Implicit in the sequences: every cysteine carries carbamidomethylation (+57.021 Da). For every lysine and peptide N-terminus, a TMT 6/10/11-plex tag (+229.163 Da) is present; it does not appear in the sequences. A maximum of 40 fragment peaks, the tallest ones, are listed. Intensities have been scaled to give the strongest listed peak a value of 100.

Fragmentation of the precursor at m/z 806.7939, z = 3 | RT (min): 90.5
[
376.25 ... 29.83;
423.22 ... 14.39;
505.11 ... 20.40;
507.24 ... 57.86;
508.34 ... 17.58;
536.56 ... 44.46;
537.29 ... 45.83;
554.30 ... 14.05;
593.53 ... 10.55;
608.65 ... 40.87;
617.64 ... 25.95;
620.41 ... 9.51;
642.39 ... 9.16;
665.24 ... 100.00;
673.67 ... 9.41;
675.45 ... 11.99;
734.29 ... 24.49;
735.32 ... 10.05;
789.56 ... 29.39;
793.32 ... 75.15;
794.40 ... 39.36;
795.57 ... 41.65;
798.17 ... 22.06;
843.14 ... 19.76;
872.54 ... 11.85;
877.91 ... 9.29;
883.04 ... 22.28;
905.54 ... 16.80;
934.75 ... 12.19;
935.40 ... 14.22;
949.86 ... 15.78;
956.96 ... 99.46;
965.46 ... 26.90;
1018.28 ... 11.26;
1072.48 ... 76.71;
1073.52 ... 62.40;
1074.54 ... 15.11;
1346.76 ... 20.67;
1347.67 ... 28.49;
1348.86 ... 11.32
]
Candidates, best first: {"MSFVVPNQTLPQLNIMK": 0.90}
Precursor mass error: +0.8 ppm; Share of listed intensity explained: 55%; Backbone bonds with an ion: 7 of 16; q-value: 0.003; Organism: Homo sapiens; Observed mass: 2417.360 Da
Peak assignments:
[
376.25 ... 29.83 y1;
423.22 ... 14.39 none;
505.11 ... 20.40 none;
507.24 ... 57.86 y2;
508.34 ... 17.58 y2 13C;
536.56 ... 44.46 none;
537.29 ... 45.83 y7(2+);
554.30 ... 14.05 none;
593.53 ... 10.55 y8(2+);
608.65 ... 40.87 none;
617.64 ... 25.95 b9(2+);
620.41 ... 9.51 y3;
642.39 ... 9.16 none;
665.24 ... 100.00 none;
673.67 ... 9.41 b10(2+);
675.45 ... 11.99 none;
734.29 ... 24.49 y4;
735.32 ... 10.05 y4 13C;
789.56 ... 29.39 none;
793.32 ... 75.15 b5;
794.40 ... 39.36 b5 13C;
795.57 ... 41.65 none;
798.17 ... 22.06 none;
843.14 ... 19.76 b13(2+);
872.54 ... 11.85 b6-H2O;
877.91 ... 9.29 none;
883.04 ... 22.28 none;
905.54 ... 16.80 none;
934.75 ... 12.19 none;
935.40 ... 14.22 none;
949.86 ... 15.78 none;
956.96 ... 99.46 b15(2+);
965.46 ... 26.90 none;
1018.28 ... 11.26 none;
1072.48 ... 76.71 y7;
1073.52 ... 62.40 y7 13C;
1074.54 ... 15.11 none;
1346.76 ... 20.67 b10;
1347.67 ... 28.49 none;
1348.86 ... 11.32 none
]

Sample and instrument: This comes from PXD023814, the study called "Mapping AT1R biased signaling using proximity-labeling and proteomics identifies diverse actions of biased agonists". Organism: Homo sapiens. Peptides were generated by digestion with trypsin. Tandem mass spectra were obtained by CID. Low-resolution MS/MS; allow 0.5 m/z on fragment masses.